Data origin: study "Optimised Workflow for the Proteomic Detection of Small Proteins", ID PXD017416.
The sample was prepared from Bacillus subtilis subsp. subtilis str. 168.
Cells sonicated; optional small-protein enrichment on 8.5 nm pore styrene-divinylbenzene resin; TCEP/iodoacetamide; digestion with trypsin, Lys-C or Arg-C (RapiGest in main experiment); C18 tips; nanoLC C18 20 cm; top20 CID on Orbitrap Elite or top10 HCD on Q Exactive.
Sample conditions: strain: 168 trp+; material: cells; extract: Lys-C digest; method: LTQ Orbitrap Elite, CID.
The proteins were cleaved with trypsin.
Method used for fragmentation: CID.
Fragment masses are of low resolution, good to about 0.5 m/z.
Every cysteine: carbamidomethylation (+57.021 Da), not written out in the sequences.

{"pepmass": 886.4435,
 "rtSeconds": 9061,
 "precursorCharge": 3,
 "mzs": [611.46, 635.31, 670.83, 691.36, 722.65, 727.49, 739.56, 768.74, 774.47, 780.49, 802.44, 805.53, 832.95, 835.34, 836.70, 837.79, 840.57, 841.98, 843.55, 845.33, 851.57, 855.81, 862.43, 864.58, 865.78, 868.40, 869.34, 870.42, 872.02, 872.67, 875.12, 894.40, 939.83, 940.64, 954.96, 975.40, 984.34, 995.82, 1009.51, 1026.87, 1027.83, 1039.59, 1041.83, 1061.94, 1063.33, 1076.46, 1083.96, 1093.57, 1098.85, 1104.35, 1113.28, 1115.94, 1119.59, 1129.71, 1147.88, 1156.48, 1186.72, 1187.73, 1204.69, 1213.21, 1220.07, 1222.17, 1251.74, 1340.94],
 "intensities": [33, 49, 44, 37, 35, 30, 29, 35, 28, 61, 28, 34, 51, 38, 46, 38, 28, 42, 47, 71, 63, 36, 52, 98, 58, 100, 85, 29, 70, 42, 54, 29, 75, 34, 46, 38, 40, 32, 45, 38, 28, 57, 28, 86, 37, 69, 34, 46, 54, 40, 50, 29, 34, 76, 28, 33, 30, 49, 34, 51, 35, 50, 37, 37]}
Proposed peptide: TIAVSDPETIELAIQTLK[Carbamyl]EENDNA, very likely
Formula: C112H185N29O45
Calculated mass: 2656.3079 Da
Precursor mass error: +0.3 ppm
Matched intensity: 24%
Bond coverage: 13 of 23
Order taken from the database: T1-I2, V4-S5, D6-T9, I10-E11, N21-A24
Ion assignments: 635.31 is b12^2 | 670.83 is b13^2 | 691.36 is y6 | 727.49 is b14^2 | 841.98 is b16^2 | 862.43 is y7 | 872.67 is y15^2 | 975.40 is y8 | 984.34 is b18^2 | 1076.46 is y9 | 1093.57 is y19^2 | 1113.28 is b20^2 | 1156.48 is b11 | 1186.72 is y21^2 | 1204.69 is y10 | 1222.17 is y22^2